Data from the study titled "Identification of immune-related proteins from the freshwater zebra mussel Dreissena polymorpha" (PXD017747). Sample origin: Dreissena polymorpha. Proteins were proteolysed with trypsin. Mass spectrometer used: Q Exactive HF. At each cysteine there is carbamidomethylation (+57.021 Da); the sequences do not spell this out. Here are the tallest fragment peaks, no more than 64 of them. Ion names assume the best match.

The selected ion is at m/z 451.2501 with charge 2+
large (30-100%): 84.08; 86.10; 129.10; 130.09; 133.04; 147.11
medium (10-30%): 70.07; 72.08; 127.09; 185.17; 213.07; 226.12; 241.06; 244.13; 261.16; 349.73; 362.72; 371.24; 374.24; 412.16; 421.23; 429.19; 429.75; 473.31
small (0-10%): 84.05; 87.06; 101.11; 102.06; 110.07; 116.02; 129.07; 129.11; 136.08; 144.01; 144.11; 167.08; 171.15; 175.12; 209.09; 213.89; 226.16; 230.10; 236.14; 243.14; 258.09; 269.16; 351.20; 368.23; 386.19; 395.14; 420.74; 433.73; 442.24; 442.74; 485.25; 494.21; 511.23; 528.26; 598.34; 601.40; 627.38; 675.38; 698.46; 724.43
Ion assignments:
ion	m/z
y1	147.11
y2	261.16
y3	374.24
y4	473.31
y5	601.40
y6	698.46
y6^2	349.73
b3	429.19
b4	528.26
y1-18	129.10
y1-17	130.09
y2-18	243.14
y2-17	244.13
b3-17	412.16
b4-17	511.23
precursor-18^2	442.24
precursor-17^2	442.74
immonium P	70.07
immonium V	72.08
immonium K-17	84.08
immonium L/I	86.10
immonium N	87.06
immonium K	101.11
immonium C(cam)	133.04
Possible peptides:
  (+43.01)-CPKVLNK | 55%
  CPK(+43.01)VLNK | 35%
These differ only in where the modification sits.
Protein match: Uncharacterized protein (DPMN_145644, A0A9D4J1D9); Location: 57-63